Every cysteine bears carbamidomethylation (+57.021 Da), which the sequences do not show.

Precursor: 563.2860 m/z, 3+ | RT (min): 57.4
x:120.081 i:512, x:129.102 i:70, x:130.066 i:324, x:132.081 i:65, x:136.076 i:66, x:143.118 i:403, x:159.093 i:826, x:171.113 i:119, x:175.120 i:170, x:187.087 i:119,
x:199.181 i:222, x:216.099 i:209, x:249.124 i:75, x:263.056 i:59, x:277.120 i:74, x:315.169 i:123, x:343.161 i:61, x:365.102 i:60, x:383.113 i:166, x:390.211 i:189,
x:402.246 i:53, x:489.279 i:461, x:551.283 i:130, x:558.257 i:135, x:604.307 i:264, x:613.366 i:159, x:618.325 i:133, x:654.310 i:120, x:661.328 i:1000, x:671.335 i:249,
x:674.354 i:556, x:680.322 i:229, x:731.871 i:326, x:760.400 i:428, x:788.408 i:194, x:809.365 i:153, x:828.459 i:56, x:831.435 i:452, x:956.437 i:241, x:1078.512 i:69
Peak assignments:
175.120  y1
390.211  y3
489.279  y4
604.307  y5
661.328  y6
760.400  y7
831.435  y8
216.099  b2
315.169  b3
558.257  b5
671.335  b6
654.310  b6-NH3
143.118  int AV-CO
171.113  int AV
343.161  int NVE
159.093  immonium W
Putative peptide: TNVENIWAVGDVTNR, probability 99%
Modified residues: none; Chemical formula: C72H114N22O25; Error: +2.1 ppm; Share of listed intensity explained: 56%; Source protein: Glutathione reductase (gor, Q57DB7); Location: 296-310; Species: Brucella abortus; Order not fixed by the main ion series: T1-N2, E4-N5, T13-N14

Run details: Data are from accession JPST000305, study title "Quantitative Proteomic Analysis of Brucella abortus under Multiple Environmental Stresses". The sample was taken from Brucella abortus. Sample details: strain: 104-M; material: cells. The peptides result from digestion with trypsin. Acquired on Q Exactive.